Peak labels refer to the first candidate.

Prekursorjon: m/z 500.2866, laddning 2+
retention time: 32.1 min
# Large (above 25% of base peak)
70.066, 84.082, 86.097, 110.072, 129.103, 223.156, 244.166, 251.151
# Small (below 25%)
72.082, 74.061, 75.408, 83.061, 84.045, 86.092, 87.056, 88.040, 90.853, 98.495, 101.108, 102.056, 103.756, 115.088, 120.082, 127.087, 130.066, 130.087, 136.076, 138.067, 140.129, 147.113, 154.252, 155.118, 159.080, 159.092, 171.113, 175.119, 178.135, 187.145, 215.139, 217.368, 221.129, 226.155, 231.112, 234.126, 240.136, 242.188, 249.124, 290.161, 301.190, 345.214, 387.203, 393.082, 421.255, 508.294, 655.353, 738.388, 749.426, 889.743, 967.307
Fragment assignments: 147.113 y1 | 244.166 y2 | 345.214 y3 | 290.161 y5 2+ | 749.426 y7 | 251.151 b2 | 421.255 b4 | 508.294 b5 | 655.353 b6 | 129.103 y1-H2O | 130.087 y1-NH3 | 226.155 y2-H2O | 738.388 b7-H2O | 223.156 a2 | 171.113 internal-IG | 221.129 internal-FT-CO | 231.112 internal-FT-H2O | 249.124 internal-FT | 70.066 immonium P | 74.061 immonium T | 84.082 immonium K-NH3 | 86.097 immonium L/I | 101.108 immonium K | 110.072 immonium H | 120.082 immonium F
Top candidate: HIGISFTPK 99%
Modifications: none | Monoisotopic mass: 998.5549 Da | Share of listed intensity explained: 78% | Bond coverage: 6 of 8 | Protein match: Filamin-C (FLNC, Q14315) | Protein's organism: Homo sapiens | Observed mass: 998.559 Da | Stretches of unproven order: H1-I2, G3-I4

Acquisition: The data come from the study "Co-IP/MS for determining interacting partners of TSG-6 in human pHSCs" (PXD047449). Source organism: Homo sapiens. Conditions of this sample: material: primary hepatic stellate cells; treatment: recombinant His-tagged TSG-6; time: 2 h; extract: anti-His tag co-immunoprecipitation. Proteins were subjected to digestion with trypsin. Acquisition: HCD on Orbitrap Fusion.